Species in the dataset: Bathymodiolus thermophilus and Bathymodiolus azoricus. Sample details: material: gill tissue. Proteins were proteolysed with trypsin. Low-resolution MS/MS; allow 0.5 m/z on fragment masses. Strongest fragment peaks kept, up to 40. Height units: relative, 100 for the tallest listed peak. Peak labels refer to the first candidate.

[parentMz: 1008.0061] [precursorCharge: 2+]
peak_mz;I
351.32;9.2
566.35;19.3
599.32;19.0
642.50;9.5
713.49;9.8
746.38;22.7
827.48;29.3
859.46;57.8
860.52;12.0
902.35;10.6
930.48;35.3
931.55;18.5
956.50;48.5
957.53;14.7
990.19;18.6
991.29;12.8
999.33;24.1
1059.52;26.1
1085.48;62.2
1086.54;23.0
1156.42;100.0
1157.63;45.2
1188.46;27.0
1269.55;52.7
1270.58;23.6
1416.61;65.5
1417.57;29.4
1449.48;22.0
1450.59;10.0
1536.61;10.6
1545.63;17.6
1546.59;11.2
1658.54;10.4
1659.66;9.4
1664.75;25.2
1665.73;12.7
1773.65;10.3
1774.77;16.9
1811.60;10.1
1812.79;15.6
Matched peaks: 351.32 is y(3) | 566.35 is y(5) | 713.49 is y(6) | 827.48 is y(7) | 956.50 is y(8) | 1085.48 is y(9) | 1156.42 is y(10) | 1269.55 is y(11) | 1416.61 is y(12) | 1545.63 is y(13) | 1773.65 is y(15) | 599.32 is b(5) | 746.38 is b(6) | 859.46 is b(7) | 930.48 is b(8) | 1059.52 is b(9) | 1188.46 is b(10) | 1536.61 is b(13) | 1664.75 is b(14) | 860.52 is b(7) iso1 | 931.55 is b(8) iso1 | 957.53 is y(8) iso1 | 1086.54 is y(9) iso1 | 1270.58 is y(11) iso1 | 1417.57 is y(12) iso1 | 1546.59 is y(13) iso1 | 1665.73 is b(14) iso1
Peptide matches:
1) LKDLEFLAEENFSQFGK (99%)
Modified residues: none
Elemental formula: C93H139N21O29
Monoisotopic mass: 2014.0048 Da
Intensity explained: 79%
Bond coverage: 12 of 16
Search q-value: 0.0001
Residues whose order the peaks leave open: L1-K2, D3-L4, F15-K17